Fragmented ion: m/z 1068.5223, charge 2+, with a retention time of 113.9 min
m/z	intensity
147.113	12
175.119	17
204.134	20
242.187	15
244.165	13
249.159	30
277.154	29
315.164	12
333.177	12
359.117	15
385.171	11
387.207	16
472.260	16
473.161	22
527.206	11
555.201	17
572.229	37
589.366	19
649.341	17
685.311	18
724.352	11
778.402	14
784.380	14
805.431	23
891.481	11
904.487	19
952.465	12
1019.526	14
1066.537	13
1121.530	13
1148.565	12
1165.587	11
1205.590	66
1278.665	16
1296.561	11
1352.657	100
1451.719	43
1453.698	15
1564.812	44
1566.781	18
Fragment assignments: 1352.657 (y13), 1205.590 (y12), 1564.812 (y15), 1451.719 (y14), 572.229 (b5), 805.431 (y8), 473.161 (b4), 904.487 (y9), 685.311 (b6), 649.341 (y6), 175.119 (y1), 555.201 (b5-NH3), 359.117 (b3), 1019.526 (y10), 784.380 (b7), 1148.565 (y11)
First choice: NDENVLVFGEDVGVNGGVFR
Confidence: 99%
Elemental formula: C93H142N26O32 | Monoisotopic mass: 2135.0283 Da | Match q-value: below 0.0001 | From protein: Pyruvate dehydrogenase (E1 subunit beta) (BATR1942_05065, A0ABN3ZBK5) | Residues: 20-39 | Order not fixed by the main ion series: N1-E3, G13-V14, N15-F19

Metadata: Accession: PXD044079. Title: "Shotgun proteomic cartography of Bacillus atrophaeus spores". Taxon: Bacillus atrophaeus ATCC 9372. Experimental condition: strain: ATCC 9372; material: spores; extract: SDS-PAGE single band, trypsin digest. Protease used: trypsin. Note that the instrument was Q Exactive HF.